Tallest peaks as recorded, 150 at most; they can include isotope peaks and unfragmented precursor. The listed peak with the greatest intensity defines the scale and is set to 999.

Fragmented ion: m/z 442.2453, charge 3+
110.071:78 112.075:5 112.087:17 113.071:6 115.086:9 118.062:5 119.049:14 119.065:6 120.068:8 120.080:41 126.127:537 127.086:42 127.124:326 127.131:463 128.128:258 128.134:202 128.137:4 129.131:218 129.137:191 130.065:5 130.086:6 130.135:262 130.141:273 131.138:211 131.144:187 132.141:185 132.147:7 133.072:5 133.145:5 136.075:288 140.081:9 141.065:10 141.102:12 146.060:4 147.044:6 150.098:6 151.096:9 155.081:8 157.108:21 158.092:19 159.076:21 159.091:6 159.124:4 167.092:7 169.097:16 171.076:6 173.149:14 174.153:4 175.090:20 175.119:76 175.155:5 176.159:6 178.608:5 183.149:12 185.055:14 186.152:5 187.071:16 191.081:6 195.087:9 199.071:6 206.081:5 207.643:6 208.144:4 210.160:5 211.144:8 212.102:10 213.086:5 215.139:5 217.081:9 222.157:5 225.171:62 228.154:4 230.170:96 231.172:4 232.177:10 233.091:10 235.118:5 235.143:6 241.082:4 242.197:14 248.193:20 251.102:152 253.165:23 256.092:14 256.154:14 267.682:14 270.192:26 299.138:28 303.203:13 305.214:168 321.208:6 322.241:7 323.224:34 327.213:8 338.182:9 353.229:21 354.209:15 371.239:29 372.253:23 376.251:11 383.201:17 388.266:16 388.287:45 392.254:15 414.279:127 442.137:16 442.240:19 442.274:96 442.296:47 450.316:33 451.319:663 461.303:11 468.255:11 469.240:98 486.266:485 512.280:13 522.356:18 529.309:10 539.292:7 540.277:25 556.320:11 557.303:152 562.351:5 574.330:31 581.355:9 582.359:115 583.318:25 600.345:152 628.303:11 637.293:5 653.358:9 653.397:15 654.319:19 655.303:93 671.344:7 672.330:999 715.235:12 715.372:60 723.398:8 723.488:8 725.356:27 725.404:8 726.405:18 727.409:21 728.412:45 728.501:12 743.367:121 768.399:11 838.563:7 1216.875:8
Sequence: RLTDADAMK[TMTpro] - almost certain
Modifications: a TMTpro tag on K9
Formula: C49[13C]7H98N14[15N]2O18S
Monoisotopic mass: 1323.7141 Da
Precursor error: -0.0 ppm
Cleavages seen: 7 of 8
Organism: Mus musculus
Residues whose order the peaks leave open: R1-L2
Fragment ions:
  672.330 b6
  451.319 y1
  126.127 reporter ion
  486.266 b4
  127.131 reporter ion
  127.124 reporter ion
  130.141 reporter ion
  130.135 reporter ion
  128.128 reporter ion
  129.131 reporter ion
  131.138 reporter ion
  128.134 reporter ion
  129.137 reporter ion
  131.144 reporter ion
  132.141 reporter ion
  305.214 cleaved tag
  557.303 b5
  743.367 b7
  582.359 y2
  469.240 b4-NH3
  655.303 b6-NH3
  715.372 a7
  371.239 b3
  725.356 b7-H2O
  270.192 b2
  540.277 b5-NH3
  253.165 b2-NH3
  353.229 b3-H2O
  159.076 DA-CO internal
  654.319 b6-H2O
  112.087 Imm-R-NH3
  187.071 DA internal
  653.397 y3
  354.209 b3-NH3
  242.197 a2
  468.255 b4-H2O
  529.309 a5
  217.081 TD internal
  539.292 b5-H2O
  132.147 reporter ion
  199.071 TD-H2O internal
  215.139 LT internal
  133.145 reporter ion
  128.137 reporter ion

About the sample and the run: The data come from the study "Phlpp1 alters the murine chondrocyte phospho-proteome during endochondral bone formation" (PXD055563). This sample is of Mus musculus origin. Recorded for this sample: material: chondrocytes; extract: total protein (unenriched); fraction: 03. The digestion used trypsin. Which instrument? Orbitrap Fusion Lumos.